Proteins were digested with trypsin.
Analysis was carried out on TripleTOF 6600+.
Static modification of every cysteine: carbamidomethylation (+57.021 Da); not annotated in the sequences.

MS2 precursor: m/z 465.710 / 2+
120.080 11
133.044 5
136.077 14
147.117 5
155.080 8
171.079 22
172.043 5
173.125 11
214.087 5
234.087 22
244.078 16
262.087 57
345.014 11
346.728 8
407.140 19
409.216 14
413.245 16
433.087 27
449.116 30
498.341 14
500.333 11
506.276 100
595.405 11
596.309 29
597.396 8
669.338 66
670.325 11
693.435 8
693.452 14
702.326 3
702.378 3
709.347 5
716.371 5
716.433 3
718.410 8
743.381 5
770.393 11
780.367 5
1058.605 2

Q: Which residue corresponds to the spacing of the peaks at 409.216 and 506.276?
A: Spacing 97.060 -> proline (P), residue mass 97.053.

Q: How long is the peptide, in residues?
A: The peptide has 7 residues.

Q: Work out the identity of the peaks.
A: y3 +SFR (409.216); y4 +P (506.276); y5 +Y (669.338); y6 +T (770.393); b2 +CT (262.087); b2-H2O (244.078); b3-H2O (407.140); a1 (133.044); a2 (234.087); imm. F (120.080); imm. Y (136.077)

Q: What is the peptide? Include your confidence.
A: CTYPSFR
Match confidence: firm, 98%